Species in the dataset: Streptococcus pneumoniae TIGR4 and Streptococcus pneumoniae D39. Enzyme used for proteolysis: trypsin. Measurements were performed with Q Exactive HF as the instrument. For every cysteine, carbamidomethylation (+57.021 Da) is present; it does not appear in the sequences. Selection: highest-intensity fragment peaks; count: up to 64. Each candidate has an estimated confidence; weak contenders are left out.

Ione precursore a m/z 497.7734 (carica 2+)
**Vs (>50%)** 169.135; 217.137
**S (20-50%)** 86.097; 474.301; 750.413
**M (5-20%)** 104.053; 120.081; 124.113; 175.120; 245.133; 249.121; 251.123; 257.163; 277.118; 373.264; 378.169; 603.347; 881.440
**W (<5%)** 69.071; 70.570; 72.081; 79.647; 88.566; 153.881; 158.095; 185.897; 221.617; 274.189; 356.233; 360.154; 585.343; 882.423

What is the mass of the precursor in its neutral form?
993.532 Da, where the mass equals 2 times (m/z − 1.00728).

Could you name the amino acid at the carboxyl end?
Residue: arginine (R).

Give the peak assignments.
175.120 y1 +R, 274.189 y2 +V, 474.301 y4 +TV, 603.347 y5 +E, 750.413 y6 +F, 881.440 y7 +M, 245.133 b2 +IM, 158.095 y1-NH3, 257.163 y2-NH3, 356.233 y3-NH3, 585.343 y5-H2O, 217.137 a2, 277.118 int. FE, 360.154 int. FET-H2O, 378.169 int. FET, 72.081 Imm-V, 86.097 Imm-L/I, 104.053 Imm-M, 120.081 Imm-F

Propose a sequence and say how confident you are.
IMFETVVR (very high)

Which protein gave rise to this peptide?
Glucose-6-phosphate isomerase (pgi, Q04IA2, Streptococcus pneumoniae), residues 324 to 331.

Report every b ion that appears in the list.
b2.

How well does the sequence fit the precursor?
Theory gives m/z 497.7731; the error is then +0.5 ppm.

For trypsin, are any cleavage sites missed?
No, none.